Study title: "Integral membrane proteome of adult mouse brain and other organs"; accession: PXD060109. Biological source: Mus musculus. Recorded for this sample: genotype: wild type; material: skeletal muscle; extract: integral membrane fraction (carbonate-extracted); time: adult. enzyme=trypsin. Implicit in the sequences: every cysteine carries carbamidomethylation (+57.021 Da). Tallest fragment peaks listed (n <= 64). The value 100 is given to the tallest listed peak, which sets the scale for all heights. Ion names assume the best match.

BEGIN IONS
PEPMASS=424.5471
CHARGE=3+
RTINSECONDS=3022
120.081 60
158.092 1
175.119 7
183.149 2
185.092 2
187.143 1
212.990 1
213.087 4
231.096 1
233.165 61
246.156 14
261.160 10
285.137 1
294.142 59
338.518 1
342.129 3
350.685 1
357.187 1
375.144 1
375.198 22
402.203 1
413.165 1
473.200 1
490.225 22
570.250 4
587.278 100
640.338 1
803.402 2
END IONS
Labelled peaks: 175.119 [y1] | 640.338 [y5] | 803.402 [y6] | 402.203 [y6++] | 338.518 [y8+++] | 158.092 [y1-NH3] | 231.096 [a2]
Candidate: EEPLYSSYKR (0.90)
Modified residues: none
Formula: C57H86N14O19
Mass error: +0.1 ppm
Matched intensity: 4%
Backbone bonds with an ion: 4 of 9
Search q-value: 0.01
Taxon: Mus musculus
Order taken from the database: P3-L4, S6-K9